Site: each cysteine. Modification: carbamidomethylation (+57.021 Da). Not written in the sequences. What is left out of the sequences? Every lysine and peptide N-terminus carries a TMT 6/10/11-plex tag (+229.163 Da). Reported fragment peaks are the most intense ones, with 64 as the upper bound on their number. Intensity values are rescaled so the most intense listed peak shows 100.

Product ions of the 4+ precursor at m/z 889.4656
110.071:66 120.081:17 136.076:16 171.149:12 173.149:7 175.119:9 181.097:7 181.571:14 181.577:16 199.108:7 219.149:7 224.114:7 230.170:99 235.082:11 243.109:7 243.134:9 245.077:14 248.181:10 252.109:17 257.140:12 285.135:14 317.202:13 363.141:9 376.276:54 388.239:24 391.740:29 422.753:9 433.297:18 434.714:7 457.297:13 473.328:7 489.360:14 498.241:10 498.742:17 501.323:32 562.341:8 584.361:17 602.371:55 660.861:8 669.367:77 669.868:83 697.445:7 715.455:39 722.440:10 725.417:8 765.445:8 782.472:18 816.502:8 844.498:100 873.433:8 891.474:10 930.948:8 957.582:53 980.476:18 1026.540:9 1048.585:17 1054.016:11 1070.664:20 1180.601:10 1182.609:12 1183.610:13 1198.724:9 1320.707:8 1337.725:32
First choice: SALTIQ(deam)LIQNHFVDEYDPTIEDSYRK
ID confidence: confident, 99%
Other contenders: none found
Elemental formula: C154[13C]8H250N36[15N]2O51 | Error: -0.4 ppm | Bond coverage: 14 of 25 | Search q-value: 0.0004 | Residues the ladder does not order: N10-H11, F12-D17, P18-I20, E21-D22, S23-R25
Ions assigned: 844.498 b6; 230.170 whole tag; 669.868 y9++ 13C; 669.367 y9++; 110.071 imm H; 602.371 b4; 376.276 y1; 957.582 b7; 715.455 b5; 1337.725 y9; 501.323 b3; 391.740 y4++; 388.239 b2; 1070.664 b8; 782.472 y4; 252.109 int(NH); 584.361 b4-H2O; 120.081 imm F; 136.076 imm Y; 285.135 int(HF); 245.077 int(DE); 317.202 b1; 257.140 int(HF-CO); 243.134 int(IQ(deam)); 1026.540 y6; 1198.724 b9; 765.445 y4-NH3; 725.417 b11++; 1320.707 y9-NH3; 816.502 a6; 697.445 b5-H2O; 473.328 a3; 181.097 int(PT-H2O); 199.108 int(PT); 224.114 int(NH-CO); 243.109 int(QN)

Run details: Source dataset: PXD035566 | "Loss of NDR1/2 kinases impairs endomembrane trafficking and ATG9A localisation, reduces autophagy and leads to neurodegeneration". The sample analysed here came from Mus musculus. Experimental condition: strain: C57BL/6J background; material: hippocampus; time: postnatal day 20; extract: total proteome (phospho-enrichment flow-through), high-pH reversed-phase fraction; tmt mix: 5 control and 5 Ndr1/2 double knockout hippocampi; fraction: high-pH fraction 4. Protease used: trypsin. The peptide ions were fragmented by HCD; the mass spectrometer was Orbitrap Eclipse.